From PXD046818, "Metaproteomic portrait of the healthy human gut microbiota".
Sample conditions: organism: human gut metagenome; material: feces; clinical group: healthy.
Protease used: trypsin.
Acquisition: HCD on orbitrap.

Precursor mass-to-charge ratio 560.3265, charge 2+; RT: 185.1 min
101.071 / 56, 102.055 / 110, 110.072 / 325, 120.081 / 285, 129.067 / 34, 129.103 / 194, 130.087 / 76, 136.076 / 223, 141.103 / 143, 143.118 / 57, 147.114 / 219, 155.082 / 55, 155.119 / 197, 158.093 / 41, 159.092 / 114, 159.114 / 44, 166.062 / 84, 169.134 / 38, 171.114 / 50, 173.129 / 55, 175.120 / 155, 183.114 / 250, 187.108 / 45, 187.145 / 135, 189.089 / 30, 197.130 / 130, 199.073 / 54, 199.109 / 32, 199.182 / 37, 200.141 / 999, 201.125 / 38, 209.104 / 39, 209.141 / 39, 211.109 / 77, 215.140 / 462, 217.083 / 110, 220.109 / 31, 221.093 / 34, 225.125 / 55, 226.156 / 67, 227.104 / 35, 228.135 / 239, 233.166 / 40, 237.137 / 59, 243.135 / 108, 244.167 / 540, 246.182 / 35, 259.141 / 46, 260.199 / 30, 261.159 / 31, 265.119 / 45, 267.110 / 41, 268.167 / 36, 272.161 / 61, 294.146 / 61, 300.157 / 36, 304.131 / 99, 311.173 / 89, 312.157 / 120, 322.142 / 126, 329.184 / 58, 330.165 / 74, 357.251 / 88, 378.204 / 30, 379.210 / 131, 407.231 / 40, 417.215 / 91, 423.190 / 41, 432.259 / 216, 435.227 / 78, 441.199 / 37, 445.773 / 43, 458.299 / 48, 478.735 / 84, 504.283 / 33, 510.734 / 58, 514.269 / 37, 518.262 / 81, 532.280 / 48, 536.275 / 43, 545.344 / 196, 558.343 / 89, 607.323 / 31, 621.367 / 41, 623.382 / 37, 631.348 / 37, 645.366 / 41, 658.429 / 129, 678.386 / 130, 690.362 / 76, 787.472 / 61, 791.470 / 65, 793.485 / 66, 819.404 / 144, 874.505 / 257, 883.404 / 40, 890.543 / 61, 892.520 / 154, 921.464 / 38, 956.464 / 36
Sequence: NLTIGYTIPK - secure, 99%
Modifications: none
Calculated mass: 1118.6336 Da
Mass error: +4.4 ppm
Backbone bonds with an ion: 8 of 9
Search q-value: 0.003
Neutral mass: 1118.638 Da
Order not shown by the fragments: N1-L2
Peak assignments:
200.141	a2+
244.167	y2+
874.505	y8-H2O+
228.135	b2+
136.076	immonium Y
147.114	y1+
129.103	y1-H2O+
892.520	y8+
678.386	y6+
322.142	internal GYT
312.157	b3-NH3+
304.131	internal GYT-H2O
311.173	b3-H2O+
357.251	y3+
435.227	internal TIGY
211.109	b2-NH3+
130.087	y1-NH3+
226.156	y2-H2O+
791.470	y7+
272.161	internal TIG
329.184	b3+
458.299	y4+
621.367	y5+
378.204	internal YTI